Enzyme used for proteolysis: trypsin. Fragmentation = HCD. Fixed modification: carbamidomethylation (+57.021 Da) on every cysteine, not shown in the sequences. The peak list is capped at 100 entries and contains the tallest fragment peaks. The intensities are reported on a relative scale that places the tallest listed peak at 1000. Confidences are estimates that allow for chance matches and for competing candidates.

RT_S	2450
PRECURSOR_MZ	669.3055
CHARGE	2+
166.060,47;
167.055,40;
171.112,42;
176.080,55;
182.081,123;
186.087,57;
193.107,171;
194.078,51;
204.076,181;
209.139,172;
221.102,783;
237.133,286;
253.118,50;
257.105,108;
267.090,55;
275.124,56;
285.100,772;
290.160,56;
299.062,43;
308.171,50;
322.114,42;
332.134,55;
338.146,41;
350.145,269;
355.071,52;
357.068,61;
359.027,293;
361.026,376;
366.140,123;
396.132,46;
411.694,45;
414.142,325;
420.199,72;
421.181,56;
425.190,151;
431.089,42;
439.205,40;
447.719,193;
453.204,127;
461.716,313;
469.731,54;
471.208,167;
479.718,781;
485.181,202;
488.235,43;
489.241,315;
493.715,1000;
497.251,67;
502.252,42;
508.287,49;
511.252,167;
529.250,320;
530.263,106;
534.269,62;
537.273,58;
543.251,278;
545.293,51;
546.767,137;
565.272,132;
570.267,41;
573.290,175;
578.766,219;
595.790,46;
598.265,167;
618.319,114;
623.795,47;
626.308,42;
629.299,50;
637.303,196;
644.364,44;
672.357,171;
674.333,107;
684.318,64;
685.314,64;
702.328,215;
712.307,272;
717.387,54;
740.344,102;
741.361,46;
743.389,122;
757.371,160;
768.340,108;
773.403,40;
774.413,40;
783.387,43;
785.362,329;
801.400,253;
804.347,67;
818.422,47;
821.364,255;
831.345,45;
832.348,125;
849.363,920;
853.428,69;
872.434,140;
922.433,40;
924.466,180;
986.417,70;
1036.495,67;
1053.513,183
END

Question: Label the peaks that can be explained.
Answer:
  182.081 y1
  253.118 y2
  489.241 y4
  626.308 y5
  740.344 y6
  853.428 y7
  924.466 y8
  1053.513 y9
  595.790 y10²⁺
  285.100 b2
  414.142 b3
  485.181 b4
  598.265 b5
  712.307 b6
  849.363 b7
  425.190 b7²⁺
  986.417 b8
  493.715 b8²⁺
  543.251 b9²⁺
  578.766 b10²⁺
  1036.495 y9-NH3
  221.102 b2-CH4SO
  267.090 b2-H2O
  350.145 b3-CH4SO
  396.132 b3-H2O
  421.181 b4-CH4SO
  534.269 b5-CH4SO
  785.362 b7-CH4SO
  831.345 b7-H2O
  832.348 b7-NH3
  257.105 a2
  570.267 a5
  821.364 a7
  637.303 prec-CH4SO²⁺
  308.171 HVA internal
  338.146 HEA internal
  488.235 NHHV internal
  502.252 LNHH internal

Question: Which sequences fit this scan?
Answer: M[+15.9949]HEALNHHVAY
Confidence: 99%